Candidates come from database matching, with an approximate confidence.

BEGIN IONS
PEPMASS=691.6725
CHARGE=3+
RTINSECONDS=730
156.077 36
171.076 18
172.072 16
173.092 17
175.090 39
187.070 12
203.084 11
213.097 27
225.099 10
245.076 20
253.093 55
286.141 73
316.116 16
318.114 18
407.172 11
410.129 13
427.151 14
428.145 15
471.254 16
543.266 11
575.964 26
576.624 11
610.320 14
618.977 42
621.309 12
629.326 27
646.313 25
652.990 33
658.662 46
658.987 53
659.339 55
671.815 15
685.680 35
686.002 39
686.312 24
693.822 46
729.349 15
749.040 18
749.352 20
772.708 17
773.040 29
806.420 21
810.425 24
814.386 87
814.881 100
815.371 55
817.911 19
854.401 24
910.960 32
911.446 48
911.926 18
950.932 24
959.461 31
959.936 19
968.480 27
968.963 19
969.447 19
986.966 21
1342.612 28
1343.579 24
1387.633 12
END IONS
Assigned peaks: 156.077 (y(1)); 213.097 (y(2)); 225.099 (a(2)); 253.093 (b(2)); 407.172 (y(4)); 685.680 (precursor-H2O³⁺); 686.002 (precursor-NH3³⁺); 817.911 (y(14)²⁺); 910.960 (y(15)²⁺); 959.461 (b(16)²⁺); 968.480 (y(16)²⁺)
Peptide call: HDWGHEKQRKHNLGHGH [0.90]
Mods: none
Intensity explained: 19%
Bond coverage: 6 of 16
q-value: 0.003
Protein match: Kininogen-1 (KNG1, P01042)
Protein positions: 429-445
Taxon: Homo sapiens
Neutral mass: 2071.996 Da

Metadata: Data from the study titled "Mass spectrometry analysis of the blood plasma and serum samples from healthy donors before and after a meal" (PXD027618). Derived from Homo sapiens. Healthy donors gave serum before a meal and 3, 5, 7 and 9 h after a meal to follow how microbiota-derived (non-human) peptides in the bloodstream change over time after food intake. Serum peptidomes were searched against a combined human and human-microbiota protein database. Serum mixed with guanidine hydrochloride; peptides separated from proteins by 10 kDa ultrafiltration; desalted on C18 SPE; nano-LC-MS/MS on Q Exactive HF, label-free. Recorded for this sample: material: blood serum; clinical group: healthy; extract: endogenous peptides (below 10 kDa ultrafiltrate, C18 desalted). The samples were not digested with a protease. MS instrument: Q Exactive HF.